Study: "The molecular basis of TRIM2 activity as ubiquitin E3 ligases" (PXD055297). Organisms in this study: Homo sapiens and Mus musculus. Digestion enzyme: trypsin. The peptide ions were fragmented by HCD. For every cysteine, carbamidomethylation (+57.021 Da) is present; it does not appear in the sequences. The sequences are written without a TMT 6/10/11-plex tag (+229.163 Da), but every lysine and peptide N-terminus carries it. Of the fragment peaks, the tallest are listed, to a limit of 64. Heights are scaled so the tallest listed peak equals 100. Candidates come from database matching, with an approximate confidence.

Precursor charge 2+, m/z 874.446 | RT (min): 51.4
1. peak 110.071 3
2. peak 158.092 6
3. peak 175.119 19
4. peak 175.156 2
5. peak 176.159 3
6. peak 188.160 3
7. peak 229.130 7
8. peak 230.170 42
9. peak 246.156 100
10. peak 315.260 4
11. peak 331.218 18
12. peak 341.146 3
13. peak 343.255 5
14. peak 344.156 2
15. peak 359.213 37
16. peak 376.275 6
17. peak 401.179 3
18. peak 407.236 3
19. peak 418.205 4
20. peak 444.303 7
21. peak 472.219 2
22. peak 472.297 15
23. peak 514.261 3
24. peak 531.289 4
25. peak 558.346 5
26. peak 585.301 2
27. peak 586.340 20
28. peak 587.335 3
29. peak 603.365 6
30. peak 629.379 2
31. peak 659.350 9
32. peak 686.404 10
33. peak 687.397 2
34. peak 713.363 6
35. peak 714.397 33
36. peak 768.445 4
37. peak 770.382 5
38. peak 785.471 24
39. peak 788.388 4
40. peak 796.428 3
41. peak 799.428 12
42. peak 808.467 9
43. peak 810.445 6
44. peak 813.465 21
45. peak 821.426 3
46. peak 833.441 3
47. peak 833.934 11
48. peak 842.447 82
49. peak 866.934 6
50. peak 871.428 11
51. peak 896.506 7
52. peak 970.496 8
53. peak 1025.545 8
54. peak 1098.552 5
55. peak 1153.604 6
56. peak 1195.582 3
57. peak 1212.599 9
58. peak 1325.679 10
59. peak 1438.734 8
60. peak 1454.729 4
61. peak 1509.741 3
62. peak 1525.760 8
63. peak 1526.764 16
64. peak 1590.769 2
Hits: {"ELNQVM(+15.99)EQLGDAR": "99%"}
Elemental formula: C69[13C]4H123N20[15N]O26S
Calculated mass: 1746.8773 Da
Share of listed intensity explained: 79%
Bonds covered: 11 of 12
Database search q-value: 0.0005
Measured neutral mass: 1746.877 Da
Stretches of unproven order: G10-D11
What each peak is: 158.092 y1-NH3, 175.119 y1, 229.130 y2-NH3, 230.170 cleaved tag, 246.156 y2, 331.218 a1, 344.156 y3-NH3, 359.213 b1, 401.179 y4-NH3, 418.205 y4, 444.303 a2, 472.297 b2, 514.261 y5-NH3, 531.289 y5, 558.346 a3, 586.340 b3, 659.350 y6, 686.404 a4, 714.397 b4, 770.382 y7-H2O, 785.471 a5, 788.388 y7, 813.465 b5, 842.447 precursor-CH4SO++, 871.428 y8-CH4SO, 896.506 b6-CH4SO, 970.496 y9-CH4SO, 1025.545 b7-CH4SO, 1098.552 y10-CH4SO, 1153.604 b8-CH4SO, 1212.599 y11-CH4SO, 1325.679 y12-CH4SO, 1438.734 b11-CH4SO